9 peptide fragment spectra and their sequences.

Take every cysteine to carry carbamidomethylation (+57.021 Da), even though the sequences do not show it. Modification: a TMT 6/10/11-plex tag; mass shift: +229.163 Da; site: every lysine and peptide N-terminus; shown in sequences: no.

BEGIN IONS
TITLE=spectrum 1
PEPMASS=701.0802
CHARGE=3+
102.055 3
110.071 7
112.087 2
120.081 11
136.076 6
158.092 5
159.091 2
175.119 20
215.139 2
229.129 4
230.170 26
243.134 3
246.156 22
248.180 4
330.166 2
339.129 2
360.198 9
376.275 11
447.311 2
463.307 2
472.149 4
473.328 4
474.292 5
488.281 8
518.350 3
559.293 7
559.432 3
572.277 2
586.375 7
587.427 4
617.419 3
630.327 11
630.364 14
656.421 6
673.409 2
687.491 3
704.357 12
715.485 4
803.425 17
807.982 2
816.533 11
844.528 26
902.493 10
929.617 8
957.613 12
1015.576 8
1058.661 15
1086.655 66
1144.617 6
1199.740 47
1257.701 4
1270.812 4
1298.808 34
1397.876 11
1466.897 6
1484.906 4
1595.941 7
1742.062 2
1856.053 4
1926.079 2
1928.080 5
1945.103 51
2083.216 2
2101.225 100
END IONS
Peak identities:
- 102.055: imm. E
- 112.087: imm. R-NH3
- 158.092: y1-NH3
- 175.119: y1
- 215.139: EL-CO internal
- 229.129: y2-NH3
- 230.170: whole tag
- 243.134: EL internal
- 246.156: y2
- 330.166: SEL internal
- 488.281: y4
- 559.432: a1
- 587.427: b1
- 687.491: a2
- 704.357: y6
- 715.485: b2
- 803.425: y7
- 816.533: a3
- 844.528: b3
- 902.493: y8
- 929.617: a4
- 957.613: b4
- 1015.576: y9
- 1058.661: a5
- 1086.655: b5
- 1144.617: y10
- 1199.740: b6
- 1257.701: y11
- 1270.812: a7
- 1298.808: b7
- 1397.876: b8
- 1466.897: b9-H2O
- 1484.906: b9
- 1595.941: b10-H2O
- 2101.225: p
Proposed sequence: KQELELVVSELEAR
Est. probability: 0.99
PTMs: only the fixed ones
Theoretical neutral mass: 2100.2196 Da
Precursor error: -0.4 ppm
Protein match: Myosin-14 (MYH14, Q7Z406)
Position in protein: 934-947
Protein's organism: Homo sapiens
Order taken from the database: L11-E12

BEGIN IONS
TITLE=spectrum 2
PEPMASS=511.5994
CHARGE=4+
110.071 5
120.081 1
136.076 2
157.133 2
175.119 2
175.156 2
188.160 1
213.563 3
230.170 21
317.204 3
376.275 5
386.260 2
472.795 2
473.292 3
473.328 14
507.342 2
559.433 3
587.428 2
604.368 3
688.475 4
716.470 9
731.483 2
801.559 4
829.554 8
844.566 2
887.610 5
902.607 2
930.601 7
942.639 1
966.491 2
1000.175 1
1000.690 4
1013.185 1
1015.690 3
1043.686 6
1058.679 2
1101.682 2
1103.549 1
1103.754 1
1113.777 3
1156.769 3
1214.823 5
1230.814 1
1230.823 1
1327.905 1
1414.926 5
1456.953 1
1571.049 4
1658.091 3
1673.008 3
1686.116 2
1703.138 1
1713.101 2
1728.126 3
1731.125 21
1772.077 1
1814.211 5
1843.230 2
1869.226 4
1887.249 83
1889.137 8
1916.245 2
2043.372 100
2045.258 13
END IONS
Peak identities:
- 230.170: whole tag
- 376.275: y1
- 473.328: y2
- 507.342: p-NH3++++
- 559.433: a1
- 587.428: b1
- 688.475: a2
- 716.470: b2
- 801.559: a3
- 829.554: b3
- 887.610: y4
- 902.607: a4
- 930.601: b4
- 1000.690: y5
- 1015.690: a5
- 1043.686: b5
- 1113.777: y6
- 1156.769: b6
- 1214.823: y7
- 1327.905: y8
- 1456.953: y9
- 1571.049: b8
- 2043.372: p
Proposed sequence: KELTLLGKPK
Est. probability: 0.99
PTMs: only the fixed ones
Theoretical neutral mass: 2042.3639 Da
Precursor error: +2.3 ppm
Protein match: Transcription factor A, mitochondrial (TFAM, Q00059)
Position in protein: 147-156
Protein's organism: Homo sapiens
Order taken from the database: G7-K8

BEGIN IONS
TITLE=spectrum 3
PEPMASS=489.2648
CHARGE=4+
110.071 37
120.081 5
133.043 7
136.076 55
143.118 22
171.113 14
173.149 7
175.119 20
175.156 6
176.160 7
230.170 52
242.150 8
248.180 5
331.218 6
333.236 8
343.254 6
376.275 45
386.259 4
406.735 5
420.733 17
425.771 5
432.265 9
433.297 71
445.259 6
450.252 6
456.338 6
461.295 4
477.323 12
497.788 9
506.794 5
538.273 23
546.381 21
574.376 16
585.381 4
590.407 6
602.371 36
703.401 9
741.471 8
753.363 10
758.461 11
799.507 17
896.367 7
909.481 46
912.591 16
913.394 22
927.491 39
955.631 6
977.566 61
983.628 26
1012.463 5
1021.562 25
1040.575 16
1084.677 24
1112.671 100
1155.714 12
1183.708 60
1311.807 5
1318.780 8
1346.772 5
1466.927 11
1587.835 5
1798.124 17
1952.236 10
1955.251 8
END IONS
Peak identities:
- 110.071: imm. H
- 133.043: imm. C(cam)
- 175.119: y1
- 230.170: whole tag
- 331.218: b1
- 432.265: b2
- 461.295: a3
- 538.273: y4
- 574.376: a4
- 602.371: b4
- 753.363: y6
- 758.461: b6
- 896.367: y7-NH3
- 913.394: y7
- 1012.463: y8
Proposed sequence: TTGLVGLAVCNTPHER
Est. probability: 0.99
PTMs: only the fixed ones
Theoretical neutral mass: 1953.0305 Da
Precursor error: -0.2 ppm
Protein match: NADH dehydrogenase [ubiquinone] 1 alpha subcomplex subunit 5 (NDUFA5, Q16718)
Position in protein: 8-23
Protein's organism: Homo sapiens
Order taken from the database: G3-L4, V5-G6, L7-A8, N11-T12, P13-E15

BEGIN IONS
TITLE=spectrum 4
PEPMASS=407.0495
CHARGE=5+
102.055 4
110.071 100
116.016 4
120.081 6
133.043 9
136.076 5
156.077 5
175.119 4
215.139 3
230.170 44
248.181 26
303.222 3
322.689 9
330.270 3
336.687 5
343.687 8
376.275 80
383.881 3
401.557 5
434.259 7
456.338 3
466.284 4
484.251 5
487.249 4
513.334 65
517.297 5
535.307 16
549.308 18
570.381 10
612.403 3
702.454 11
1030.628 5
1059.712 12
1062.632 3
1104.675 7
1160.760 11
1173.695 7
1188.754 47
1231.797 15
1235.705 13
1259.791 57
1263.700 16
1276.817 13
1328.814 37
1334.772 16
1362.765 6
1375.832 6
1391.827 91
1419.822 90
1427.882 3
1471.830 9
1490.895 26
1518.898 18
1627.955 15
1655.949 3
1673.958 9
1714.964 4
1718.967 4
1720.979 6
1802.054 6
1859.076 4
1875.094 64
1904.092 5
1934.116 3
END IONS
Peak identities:
- 102.055: imm. E
- 110.071: imm. H
- 133.043: imm. C(cam)
- 230.170: whole tag
- 376.275: y1
- 513.334: y2
- 612.403: y3
- 702.454: b2
- 1059.712: b3
- 1160.760: a4
- 1188.754: b4
- 1231.797: a5
- 1259.791: b5
- 1391.827: a6
- 1419.822: b6
- 1490.895: a7
- 1518.898: b7
- 1627.955: a8
- 1655.949: b8
Proposed sequence: KDKEACVHK
Est. probability: 0.99
PTMs: only the fixed ones
Theoretical neutral mass: 2030.2118 Da
Precursor error: -0.3 ppm
Protein match: Serotransferrin (TF, P02787)
Position in protein: 610-618
Protein's organism: Homo sapiens
Order taken from the database: K1-D2

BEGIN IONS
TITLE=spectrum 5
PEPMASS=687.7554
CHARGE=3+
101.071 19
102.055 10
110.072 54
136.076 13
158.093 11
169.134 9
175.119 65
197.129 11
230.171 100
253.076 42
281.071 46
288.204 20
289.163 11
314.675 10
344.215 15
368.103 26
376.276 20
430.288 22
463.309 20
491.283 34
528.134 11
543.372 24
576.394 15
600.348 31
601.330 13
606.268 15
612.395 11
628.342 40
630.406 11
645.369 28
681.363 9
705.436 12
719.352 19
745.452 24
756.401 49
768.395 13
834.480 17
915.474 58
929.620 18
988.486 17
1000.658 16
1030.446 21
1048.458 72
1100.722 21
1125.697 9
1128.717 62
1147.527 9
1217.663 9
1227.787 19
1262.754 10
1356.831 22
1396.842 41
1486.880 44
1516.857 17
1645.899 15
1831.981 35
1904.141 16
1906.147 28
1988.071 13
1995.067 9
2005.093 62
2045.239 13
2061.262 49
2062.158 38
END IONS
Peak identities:
- 101.071: imm. Q
- 102.055: imm. E
- 230.171: whole tag
- 344.215: y4-H2O++
- 376.276: y1
- 463.309: y2
- 576.394: y3
- 705.436: y4
- 834.480: y5
- 929.620: b4
- 1000.658: b5
- 1100.722: a6
- 1128.717: b6
- 1227.787: b7
- 1356.831: b8
- 2061.262: p
Proposed sequence: QKLTAQVEELSK
Est. probability: 0.90
PTMs: only the fixed ones
Theoretical neutral mass: 2060.2450 Da
Precursor error: -0.3 ppm
Protein match: Isoform 2 of Nuclear mitotic apparatus protein 1 (NUMA1, Q14980-2)
Position in protein: 1531-1542
Protein's organism: Homo sapiens
Order taken from the database: Q1-T4

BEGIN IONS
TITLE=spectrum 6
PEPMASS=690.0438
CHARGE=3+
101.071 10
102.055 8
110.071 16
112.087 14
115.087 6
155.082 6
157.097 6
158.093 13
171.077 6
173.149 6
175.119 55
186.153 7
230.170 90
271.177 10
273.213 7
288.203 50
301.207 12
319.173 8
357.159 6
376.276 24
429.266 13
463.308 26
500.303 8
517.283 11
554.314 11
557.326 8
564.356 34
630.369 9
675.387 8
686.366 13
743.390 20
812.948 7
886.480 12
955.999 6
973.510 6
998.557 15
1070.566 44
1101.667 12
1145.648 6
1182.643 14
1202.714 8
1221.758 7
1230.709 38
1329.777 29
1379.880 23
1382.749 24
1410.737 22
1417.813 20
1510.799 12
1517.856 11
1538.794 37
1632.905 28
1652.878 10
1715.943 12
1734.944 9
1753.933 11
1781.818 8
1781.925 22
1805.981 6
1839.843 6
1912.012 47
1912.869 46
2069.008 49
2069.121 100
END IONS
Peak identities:
- 101.071: imm. Q
- 102.055: imm. E
- 112.087: imm. R-NH3
- 158.093: y1-NH3
- 175.119: y1
- 230.170: whole tag
- 271.177: y2-NH3
- 273.213: a1
- 288.203: y2
- 301.207: b1
- 357.159: PMQ internal
- 429.266: b2
- 500.303: b3
- 557.326: b4
- 686.366: b5
- 743.390: b6
- 886.480: y7
- 973.510: y8
- 998.557: b8
- 1070.566: y9
- 1182.643: b10
- 1382.749: y12
- 1410.737: b12
- 1510.799: a13
- 1538.794: b13
Proposed sequence: AQAGEGVRPSPMQLELR
Est. probability: 0.99
PTMs: only the fixed ones
Theoretical neutral mass: 2067.1098 Da
Precursor error: -0.1 ppm
Protein match: Pyridoxal kinase (PDXK, O00764)
Position in protein: 276-292
Protein's organism: Homo sapiens
Order taken from the database: V7-R8, P11-M12, L14-E15

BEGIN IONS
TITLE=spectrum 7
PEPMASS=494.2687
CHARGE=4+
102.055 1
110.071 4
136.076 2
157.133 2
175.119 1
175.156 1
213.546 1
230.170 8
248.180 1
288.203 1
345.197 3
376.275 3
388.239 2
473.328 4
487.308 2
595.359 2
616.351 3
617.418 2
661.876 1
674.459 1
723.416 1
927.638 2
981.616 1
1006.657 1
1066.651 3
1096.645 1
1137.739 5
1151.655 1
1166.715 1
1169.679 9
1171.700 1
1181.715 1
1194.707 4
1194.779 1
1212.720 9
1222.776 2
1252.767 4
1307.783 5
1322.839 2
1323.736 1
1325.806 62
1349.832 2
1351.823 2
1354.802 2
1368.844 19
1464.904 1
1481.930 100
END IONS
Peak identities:
- 102.055: imm. E
- 230.170: whole tag
- 376.275: y1
- 388.239: b2
- 473.328: y2
- 487.308: b3
- 616.351: b4
Proposed sequence: SAVEAQNEVTENPK
Est. probability: 0.90
PTMs: only the fixed ones
Theoretical neutral mass: 1973.0471 Da
Precursor error: -0.7 ppm
Protein match: Leucine-rich repeat flightless-interacting protein 1 (LRRFIP1, Q32MZ4)
Position in protein: 618-631
Protein's organism: Homo sapiens
Order taken from the database: S1-A2, A5-N12

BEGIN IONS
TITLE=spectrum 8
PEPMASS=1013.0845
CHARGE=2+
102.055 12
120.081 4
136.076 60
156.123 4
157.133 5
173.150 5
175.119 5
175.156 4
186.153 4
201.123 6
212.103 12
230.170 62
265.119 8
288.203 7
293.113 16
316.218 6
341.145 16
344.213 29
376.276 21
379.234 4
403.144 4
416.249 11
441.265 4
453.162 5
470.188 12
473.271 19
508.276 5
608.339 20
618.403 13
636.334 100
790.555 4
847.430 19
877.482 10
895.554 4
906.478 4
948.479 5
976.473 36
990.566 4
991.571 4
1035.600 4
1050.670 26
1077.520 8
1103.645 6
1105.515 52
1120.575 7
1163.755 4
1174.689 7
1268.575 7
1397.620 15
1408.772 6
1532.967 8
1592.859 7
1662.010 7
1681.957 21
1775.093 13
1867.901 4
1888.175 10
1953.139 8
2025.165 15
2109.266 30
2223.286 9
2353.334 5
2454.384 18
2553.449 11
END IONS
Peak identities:
- 102.055: imm. E
- 230.170: whole tag
- 316.218: a1
- 344.213: b1
- 376.276: y1
- 441.265: b2
- 618.403: y3
- 877.482: y6
- 990.566: y7
- 991.571: y7 isotope
- 1035.600: b8
- 1103.645: y8
- 1174.689: y9
- 1681.957: y14
- 2025.165: p
Proposed sequence: NPPLAEALLSGDLEK
Est. probability: 0.90
PTMs: only the fixed ones
Theoretical neutral mass: 2024.1560 Da
Precursor error: -0.7 ppm
Protein match: Protein DDI1 homolog 2 (DDI2, Q5TDH0)
Position in protein: 156-170
Protein's organism: Homo sapiens
Order taken from the database: P3-E6, S10-D12, L13-E14

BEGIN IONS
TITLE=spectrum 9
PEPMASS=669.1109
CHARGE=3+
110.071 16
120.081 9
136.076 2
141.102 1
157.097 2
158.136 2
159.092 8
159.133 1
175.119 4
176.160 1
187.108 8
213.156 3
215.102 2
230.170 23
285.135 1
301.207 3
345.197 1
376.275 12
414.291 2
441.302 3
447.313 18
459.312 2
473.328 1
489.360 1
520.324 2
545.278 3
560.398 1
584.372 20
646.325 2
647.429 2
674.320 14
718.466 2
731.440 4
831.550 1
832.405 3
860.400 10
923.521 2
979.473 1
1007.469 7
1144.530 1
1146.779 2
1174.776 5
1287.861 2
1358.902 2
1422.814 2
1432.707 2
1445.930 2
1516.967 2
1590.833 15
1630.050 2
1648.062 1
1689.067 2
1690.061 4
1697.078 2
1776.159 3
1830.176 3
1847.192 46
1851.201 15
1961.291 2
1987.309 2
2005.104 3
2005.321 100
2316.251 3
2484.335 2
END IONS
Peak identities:
- 230.170: whole tag
- 376.275: y1
- 489.360: y2
- 560.398: y3
- 647.429: y4
- 718.466: y5
- 831.550: y6
- 1146.779: a4
- 1174.776: b4
- 1287.861: b5
- 1358.902: b6
- 1445.930: b7
- 1516.967: b8
- 1630.050: b9
- 2005.321: p
Proposed sequence: TKKELASALK
Est. probability: 0.90
PTMs: only the fixed ones
Theoretical neutral mass: 2004.3118 Da
Precursor error: -0.5 ppm
Order taken from the database: T1-E4

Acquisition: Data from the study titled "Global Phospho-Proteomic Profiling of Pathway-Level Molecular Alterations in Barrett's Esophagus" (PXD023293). The sample was sourced from Homo sapiens. Biopsies lysed in 8 M urea, homogenized, reduced/alkylated, trypsin digested, TMT-11plex labelled and pooled; offline reverse-phase fractionation (discovery cohort); TiO2 phosphopeptide enrichment; Easy nLC 1200 nanoflow LC on Q Exactive HF-X, HCD; MaxQuant search. The protease here was trypsin. Spectra from Q Exactive HF-X. Fragments with a clear isotope pattern were recalculated as singly charged ions.